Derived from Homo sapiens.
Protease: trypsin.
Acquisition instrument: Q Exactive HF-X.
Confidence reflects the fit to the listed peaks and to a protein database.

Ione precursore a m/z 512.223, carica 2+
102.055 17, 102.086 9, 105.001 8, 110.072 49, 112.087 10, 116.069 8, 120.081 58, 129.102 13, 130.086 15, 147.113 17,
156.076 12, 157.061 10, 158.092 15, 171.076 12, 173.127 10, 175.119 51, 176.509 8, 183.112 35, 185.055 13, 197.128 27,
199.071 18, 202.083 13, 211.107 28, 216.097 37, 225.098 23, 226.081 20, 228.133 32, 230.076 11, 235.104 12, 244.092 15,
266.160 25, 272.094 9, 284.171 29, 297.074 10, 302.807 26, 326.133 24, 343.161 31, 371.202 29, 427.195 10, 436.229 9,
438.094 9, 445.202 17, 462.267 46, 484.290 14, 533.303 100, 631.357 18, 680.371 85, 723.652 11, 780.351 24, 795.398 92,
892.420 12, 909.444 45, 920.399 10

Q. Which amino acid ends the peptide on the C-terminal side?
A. K = lysine.

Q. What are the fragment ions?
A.
- y1 +K, 147.113
- y2 +H, 284.171
- y3 +S, 371.202
- y4 +L, 484.290
- y5 +F, 631.357
- y6 +C(mmts), 780.351
- b2 +NE, 244.092
- y1-H2O, 129.102
- y1-NH3, 130.086
- y2-H2O, 266.160
- b2-H2O, 226.081
- a2, 216.097
- Imm-E, 102.055
- Imm-H, 110.072
- Imm-F, 120.081

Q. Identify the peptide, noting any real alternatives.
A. NEC(mmts)FLSHK
Posterior probability: 99%

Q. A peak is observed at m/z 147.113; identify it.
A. The peak at m/z 147.113 is y1: the last residue (K), charge 1+.

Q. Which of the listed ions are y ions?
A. y1, y2, y3, y4, y5 and y6.

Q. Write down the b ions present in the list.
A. b2.